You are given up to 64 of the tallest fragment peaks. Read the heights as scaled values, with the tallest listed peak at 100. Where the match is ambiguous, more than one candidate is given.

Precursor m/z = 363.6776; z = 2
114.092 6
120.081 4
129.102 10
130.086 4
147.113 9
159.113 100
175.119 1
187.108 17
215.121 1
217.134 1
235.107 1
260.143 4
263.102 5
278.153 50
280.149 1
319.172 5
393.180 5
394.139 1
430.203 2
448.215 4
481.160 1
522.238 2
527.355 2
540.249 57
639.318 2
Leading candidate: SVFDMK (secure, 99%)
PTMs: none
Molecular formula: C32H51N7O10S
Cleavages seen: 5 of 5
Peak annotations:
159.113 a2
540.249 y4
278.153 y2
187.108 b2
129.102 y1-18
147.113 y1
263.102 FD internal
393.180 y3
260.143 y2-18
120.081 imm. F
130.086 y1-17
522.238 y4-18
639.318 y5
235.107 FD-28 internal

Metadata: organism=Homo sapiens. Proteolytic enzyme: trypsin. Precursors were fragmented using HCD.